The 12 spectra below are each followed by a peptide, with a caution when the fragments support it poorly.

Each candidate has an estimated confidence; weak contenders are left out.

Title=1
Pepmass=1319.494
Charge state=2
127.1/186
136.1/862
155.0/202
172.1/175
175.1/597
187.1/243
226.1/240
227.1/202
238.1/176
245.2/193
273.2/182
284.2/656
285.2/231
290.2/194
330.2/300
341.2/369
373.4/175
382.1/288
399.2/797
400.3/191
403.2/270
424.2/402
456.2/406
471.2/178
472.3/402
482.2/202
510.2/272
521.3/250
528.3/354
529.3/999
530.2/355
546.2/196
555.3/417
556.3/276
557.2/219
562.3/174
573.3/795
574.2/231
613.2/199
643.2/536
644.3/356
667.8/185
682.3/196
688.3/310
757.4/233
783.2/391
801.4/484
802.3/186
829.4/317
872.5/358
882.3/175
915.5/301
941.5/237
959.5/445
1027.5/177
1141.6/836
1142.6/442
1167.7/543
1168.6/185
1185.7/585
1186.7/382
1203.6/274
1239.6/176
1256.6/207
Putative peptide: unidentified

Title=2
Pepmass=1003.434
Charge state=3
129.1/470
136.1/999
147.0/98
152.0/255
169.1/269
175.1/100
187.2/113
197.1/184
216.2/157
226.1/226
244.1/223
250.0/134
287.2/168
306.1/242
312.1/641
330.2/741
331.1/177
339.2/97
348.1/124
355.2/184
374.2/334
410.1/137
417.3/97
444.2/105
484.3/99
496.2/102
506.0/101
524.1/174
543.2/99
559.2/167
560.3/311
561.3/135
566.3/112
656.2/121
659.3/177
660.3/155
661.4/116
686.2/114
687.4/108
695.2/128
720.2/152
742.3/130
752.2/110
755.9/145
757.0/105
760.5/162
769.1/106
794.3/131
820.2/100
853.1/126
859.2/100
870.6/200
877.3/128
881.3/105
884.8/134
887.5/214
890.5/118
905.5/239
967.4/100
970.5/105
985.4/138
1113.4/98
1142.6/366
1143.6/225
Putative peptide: unknown

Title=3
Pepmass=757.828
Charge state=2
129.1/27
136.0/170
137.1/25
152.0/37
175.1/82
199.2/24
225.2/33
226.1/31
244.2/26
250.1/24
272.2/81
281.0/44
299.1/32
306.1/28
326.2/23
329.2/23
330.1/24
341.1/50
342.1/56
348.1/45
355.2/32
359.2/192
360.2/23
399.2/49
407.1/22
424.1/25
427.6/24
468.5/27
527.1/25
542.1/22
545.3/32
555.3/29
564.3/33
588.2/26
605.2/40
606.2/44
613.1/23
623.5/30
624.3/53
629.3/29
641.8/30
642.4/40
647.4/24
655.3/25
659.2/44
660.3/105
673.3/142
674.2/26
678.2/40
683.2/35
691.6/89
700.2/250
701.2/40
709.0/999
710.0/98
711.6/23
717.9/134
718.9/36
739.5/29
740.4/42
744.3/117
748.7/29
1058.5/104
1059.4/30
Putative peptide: RLETEDTSGS[+79.9663]PSR (moderate); alternatively RLETEDTS[+79.9663]GSPSR (very weak); alternatively RLETEDT[+79.9663]SGSPSR (very weak)
Ions assigned, assuming the first:
129.1	a1
175.1	y1
244.2	y2-H2O
342.1	y3-NH3
359.2	y3
360.2	y3 13C
399.2	b3
629.3	b5
673.3	y7-H3PO4
674.2	y7-H3PO4 13C
709.0	parent-H3PO4++
744.3	b6
1058.5	b10-H3PO4
1059.4	b10-H3PO4 13C

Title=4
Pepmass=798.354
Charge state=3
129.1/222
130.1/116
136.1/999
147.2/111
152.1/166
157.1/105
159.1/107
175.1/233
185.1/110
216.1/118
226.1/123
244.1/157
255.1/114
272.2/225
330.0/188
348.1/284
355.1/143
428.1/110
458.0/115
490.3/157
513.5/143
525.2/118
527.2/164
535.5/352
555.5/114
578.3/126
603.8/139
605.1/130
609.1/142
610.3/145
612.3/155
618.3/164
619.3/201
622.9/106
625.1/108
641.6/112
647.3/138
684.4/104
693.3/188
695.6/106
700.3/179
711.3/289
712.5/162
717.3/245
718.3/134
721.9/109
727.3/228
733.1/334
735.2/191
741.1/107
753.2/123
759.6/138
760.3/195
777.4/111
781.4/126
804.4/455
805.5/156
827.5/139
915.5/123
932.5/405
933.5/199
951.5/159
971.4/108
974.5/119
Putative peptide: EQDLRS[+79.9663]PPS[+79.9663]PGHQSVQAFPR (very strong)
Ions assigned:
157.1	y1-H2O
175.1	y1
255.1	y2-NH3
272.2	y2
355.1	b3-H2O
490.3	y4
535.5	y9++
612.3	y11++
618.3	y5
711.3	b6-H3PO4
712.5	b6-H3PO4 13C
717.3	y6
718.3	y6 13C
804.4	y7
805.5	y7 13C
827.5	y15-H3PO4++
932.5	y8
933.5	y8 13C

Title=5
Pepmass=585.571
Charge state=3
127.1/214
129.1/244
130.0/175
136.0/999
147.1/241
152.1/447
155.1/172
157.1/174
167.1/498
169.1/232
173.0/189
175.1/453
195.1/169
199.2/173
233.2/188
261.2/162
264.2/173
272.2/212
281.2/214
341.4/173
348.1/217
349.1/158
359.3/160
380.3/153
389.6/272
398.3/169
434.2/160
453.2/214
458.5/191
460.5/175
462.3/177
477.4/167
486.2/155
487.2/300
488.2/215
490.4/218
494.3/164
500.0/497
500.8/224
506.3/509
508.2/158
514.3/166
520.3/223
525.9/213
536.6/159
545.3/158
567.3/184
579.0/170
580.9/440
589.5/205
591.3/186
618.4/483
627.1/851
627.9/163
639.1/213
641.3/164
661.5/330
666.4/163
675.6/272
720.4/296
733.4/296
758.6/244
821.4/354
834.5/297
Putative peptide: AS[+79.9663]PS[+79.9663]PPSHTDGAMLAR (strong); alternatively AS[+79.9663]PSPPS[+79.9663]HTDGAMLAR (very weak)
Ions assigned, assuming the first:
175.1	y1
359.3	y3
486.2	y9++
490.4	y4
506.3	y14+++
520.3	b10-H3PO4++
618.4	y6
627.1	y12++
661.5	y13-H3PO4++
733.4	y7
834.5	y8

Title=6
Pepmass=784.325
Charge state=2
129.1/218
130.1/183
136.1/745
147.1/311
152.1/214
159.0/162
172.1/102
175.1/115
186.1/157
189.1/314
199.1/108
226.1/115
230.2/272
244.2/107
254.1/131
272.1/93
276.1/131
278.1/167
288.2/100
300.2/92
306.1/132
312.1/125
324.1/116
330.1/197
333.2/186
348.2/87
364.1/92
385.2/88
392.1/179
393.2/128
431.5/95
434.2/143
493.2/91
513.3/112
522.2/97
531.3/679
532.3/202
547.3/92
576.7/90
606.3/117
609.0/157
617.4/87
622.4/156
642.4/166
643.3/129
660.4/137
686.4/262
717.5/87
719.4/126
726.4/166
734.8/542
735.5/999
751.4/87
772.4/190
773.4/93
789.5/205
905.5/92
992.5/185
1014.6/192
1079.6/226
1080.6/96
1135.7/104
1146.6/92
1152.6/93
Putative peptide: GGGQSS[+79.9663]PQEEPTWK (moderate); alternatively GGGQS[+79.9663]SPQEEPTWK (very weak)
Ions assigned, assuming the first:
129.1	y1-H2O
147.1	y1
159.0	W immonium
172.1	b3
272.1	a4
300.2	b4
333.2	y2
434.2	y3
513.3	y4-H2O
531.3	y4
532.3	y4 13C
660.4	y5
735.5	parent-H3PO4++
772.4	y6-NH3
773.4	y6-NH3 13C
789.5	y6
1014.6	y8

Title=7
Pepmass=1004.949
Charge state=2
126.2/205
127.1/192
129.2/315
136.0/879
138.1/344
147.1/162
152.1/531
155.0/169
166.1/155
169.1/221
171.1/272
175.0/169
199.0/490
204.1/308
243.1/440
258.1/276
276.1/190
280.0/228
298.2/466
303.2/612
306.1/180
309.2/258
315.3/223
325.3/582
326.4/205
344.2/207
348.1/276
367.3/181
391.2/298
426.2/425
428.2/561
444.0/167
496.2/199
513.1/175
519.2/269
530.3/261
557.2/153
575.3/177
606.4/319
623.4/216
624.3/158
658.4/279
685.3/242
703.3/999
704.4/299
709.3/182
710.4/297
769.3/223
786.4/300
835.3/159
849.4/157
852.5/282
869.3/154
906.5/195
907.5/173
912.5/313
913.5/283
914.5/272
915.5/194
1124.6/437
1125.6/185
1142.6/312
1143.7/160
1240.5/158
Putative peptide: TPVQSQQPSATT[+79.9663]PSGADEK (strong); alternatively TPVQSQQPSAT[+79.9663]TPSGADEK (very weak)
Ions assigned, assuming the first:
129.2	y1-H2O
147.1	y1
171.1	a2
199.0	b2
276.1	y2
298.2	b3
391.2	y3
426.2	b4
496.2	b5-NH3
519.2	y5
606.4	y6
623.4	b6-H2O
703.3	y7
704.4	y7 13C
769.3	b7
786.4	y8-H3PO4
849.4	b8-NH3
1142.6	y12-H3PO4
1143.7	y12-H3PO4 13C
1240.5	y12

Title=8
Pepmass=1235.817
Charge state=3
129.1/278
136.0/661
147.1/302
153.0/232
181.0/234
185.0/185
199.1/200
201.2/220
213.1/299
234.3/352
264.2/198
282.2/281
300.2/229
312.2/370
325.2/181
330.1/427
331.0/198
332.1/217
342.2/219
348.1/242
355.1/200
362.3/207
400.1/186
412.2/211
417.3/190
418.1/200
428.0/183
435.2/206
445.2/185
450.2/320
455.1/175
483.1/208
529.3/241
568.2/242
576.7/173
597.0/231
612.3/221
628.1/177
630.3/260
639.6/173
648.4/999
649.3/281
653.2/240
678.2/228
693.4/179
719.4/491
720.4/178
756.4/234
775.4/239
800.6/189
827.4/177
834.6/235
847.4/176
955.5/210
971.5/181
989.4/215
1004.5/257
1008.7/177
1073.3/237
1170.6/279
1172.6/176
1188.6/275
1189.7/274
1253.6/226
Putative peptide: no confident match

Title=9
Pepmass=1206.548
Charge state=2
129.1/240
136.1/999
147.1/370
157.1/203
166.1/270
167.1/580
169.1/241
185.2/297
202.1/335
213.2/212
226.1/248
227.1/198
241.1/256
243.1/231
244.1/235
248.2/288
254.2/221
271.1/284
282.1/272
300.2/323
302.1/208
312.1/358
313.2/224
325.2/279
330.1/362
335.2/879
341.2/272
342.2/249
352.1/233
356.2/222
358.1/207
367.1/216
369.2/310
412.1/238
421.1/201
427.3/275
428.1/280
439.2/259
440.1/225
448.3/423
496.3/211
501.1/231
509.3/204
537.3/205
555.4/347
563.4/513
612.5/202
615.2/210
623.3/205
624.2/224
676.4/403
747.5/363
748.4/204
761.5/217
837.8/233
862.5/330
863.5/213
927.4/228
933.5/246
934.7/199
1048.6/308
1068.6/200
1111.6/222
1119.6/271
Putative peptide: SNSVS[+79.9663]PSPSLEQADADALDISTK (weak); alternatively SNS[+79.9663]VSPSPSLEQADADALDISTK (very weak); alternatively S[+79.9663]NSVSPSPSLEQADADALDISTK (very weak)
Ions assigned, assuming the first:
129.1	y1-H2O
147.1	y1
185.2	b2-NH3
202.1	b2
248.2	y2
271.1	b3-H2O
335.2	y3
448.3	y4
537.3	b5-H2O
555.4	b5
563.4	y5
624.2	a6 or y12++
676.4	y6
747.5	y7
748.4	y7 13C
862.5	y8
863.5	y8 13C
933.5	y9
1048.6	y10
1119.6	y11

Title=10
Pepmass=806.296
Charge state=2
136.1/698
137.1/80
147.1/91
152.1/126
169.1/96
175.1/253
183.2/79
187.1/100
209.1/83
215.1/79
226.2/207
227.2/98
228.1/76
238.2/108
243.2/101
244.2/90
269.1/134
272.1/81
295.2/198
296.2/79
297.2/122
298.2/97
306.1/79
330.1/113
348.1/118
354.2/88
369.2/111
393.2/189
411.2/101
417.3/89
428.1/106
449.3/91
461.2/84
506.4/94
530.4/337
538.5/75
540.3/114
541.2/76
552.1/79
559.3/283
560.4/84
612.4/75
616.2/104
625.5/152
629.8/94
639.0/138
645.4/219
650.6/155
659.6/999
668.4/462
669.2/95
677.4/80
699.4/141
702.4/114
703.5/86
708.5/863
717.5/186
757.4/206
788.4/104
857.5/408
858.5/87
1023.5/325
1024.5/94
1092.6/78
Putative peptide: S[+79.9663]RS[+79.9663]PS[+79.9663]PDDILER (very strong)
Ions assigned:
175.1	y1
226.2	b2-H3PO4
306.1	b2-H2O
393.2	b3-H3PO4
417.3	y3
530.4	y4
645.4	y5
757.4	parent-H3PO4++
857.5	y7
858.5	y7 13C
1023.5	y9-H3PO4

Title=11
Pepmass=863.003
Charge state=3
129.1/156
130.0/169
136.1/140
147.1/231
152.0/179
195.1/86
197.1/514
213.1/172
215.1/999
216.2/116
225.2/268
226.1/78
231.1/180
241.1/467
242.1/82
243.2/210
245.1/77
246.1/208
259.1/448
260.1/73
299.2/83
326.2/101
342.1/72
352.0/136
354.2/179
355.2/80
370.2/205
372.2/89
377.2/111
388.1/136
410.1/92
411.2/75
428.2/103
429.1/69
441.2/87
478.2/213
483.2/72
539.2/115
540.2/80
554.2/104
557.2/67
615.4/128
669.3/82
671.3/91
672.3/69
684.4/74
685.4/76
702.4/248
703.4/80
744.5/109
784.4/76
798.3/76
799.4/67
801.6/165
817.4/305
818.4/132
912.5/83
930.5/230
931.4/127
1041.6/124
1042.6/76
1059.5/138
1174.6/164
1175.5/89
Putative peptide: ELEEEEENS[+79.9663]DEDELDSHTMVK (very strong)
Ions assigned:
129.1	y1-H2O
147.1	y1
215.1	a2
225.2	b2-H2O
243.2	b2
246.1	y2
354.2	b3-H2O
372.2	b3
377.2	y3
478.2	y4
483.2	b4-H2O
615.4	y5
684.4	y6-H2O
685.4	y6-NH3
702.4	y6
703.4	y6 13C
744.5	y13-H3PO4++
784.4	y13-H2O++
801.6	y14-H3PO4++
817.4	y7
818.4	y7 13C
912.5	y8-H2O
930.5	y8
931.4	y8 13C
1041.6	y9-H2O
1042.6	y9-H2O 13C
1059.5	y9
1174.6	y10
1175.5	y10 13C

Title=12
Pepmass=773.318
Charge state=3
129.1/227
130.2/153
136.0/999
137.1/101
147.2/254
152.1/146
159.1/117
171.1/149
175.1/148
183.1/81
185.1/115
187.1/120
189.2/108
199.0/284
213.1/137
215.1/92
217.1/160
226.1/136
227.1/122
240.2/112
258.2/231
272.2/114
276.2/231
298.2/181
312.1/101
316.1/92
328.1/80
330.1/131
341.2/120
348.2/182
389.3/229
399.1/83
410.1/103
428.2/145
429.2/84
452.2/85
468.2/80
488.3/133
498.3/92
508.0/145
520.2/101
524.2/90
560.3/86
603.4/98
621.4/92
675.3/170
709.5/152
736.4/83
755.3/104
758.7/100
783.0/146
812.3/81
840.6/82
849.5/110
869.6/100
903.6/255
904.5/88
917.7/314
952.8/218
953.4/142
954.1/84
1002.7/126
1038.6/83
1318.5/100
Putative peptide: ESVVS[+79.9663]GDDRAEEDMDDVLEK (very strong)
Ions assigned:
129.1	y1-H2O
147.2	y1
189.2	a2
199.0	b2-H2O
217.1	b2
258.2	y2-H2O
276.2	y2
298.2	b3-H2O
316.1	b3
389.3	y3
488.3	y4
603.4	y5
783.0	y13++
840.6	y14++
849.5	y7 or b15-H2O++
903.6	y16-H3PO4++
952.8	y16++ or y17-H3PO4++
1002.7	y18-H3PO4++

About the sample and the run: The sample comes from Mus musculus. The mass spectrometer was Orbitrap Fusion Lumos. Fragments were measured at unit resolution, so match them within 0.5 m/z.